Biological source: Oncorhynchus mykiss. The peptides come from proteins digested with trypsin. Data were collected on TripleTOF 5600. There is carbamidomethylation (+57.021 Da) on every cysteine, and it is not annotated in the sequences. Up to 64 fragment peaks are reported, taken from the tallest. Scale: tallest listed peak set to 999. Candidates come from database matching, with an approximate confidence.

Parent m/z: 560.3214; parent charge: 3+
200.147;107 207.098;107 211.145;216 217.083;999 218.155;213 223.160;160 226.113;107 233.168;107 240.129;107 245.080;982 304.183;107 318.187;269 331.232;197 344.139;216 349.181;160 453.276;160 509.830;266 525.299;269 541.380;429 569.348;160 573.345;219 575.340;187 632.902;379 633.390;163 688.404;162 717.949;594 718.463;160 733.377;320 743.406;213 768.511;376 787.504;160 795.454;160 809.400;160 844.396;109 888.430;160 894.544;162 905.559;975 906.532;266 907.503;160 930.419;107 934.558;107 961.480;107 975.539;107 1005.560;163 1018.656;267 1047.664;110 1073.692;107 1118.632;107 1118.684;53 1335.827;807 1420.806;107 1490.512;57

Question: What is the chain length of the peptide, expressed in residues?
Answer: Its length is 15 residues.

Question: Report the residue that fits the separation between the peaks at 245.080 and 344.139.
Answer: The gap comes to 99.059. The residue that fits is valine (V), residue mass 99.068.

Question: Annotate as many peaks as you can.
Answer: 218.155: y2 +AK, 331.232: y3 +I, 541.380: y5 +PI, 768.511: y7 +NL, 905.559: y8 +H, 453.276: y8^2+, 1018.656: y9 +I, 509.830: y9^2+, 632.902: y11^2+ +FV, 1335.827: y12 +A, 717.949: y13^2+ +V, 245.080: b2 +DE, 344.139: b3 +V, 217.083: a2, 211.145: int LP, 318.187: int VAF

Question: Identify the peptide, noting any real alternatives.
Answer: DEVAFVIHNLPIIAK - 99%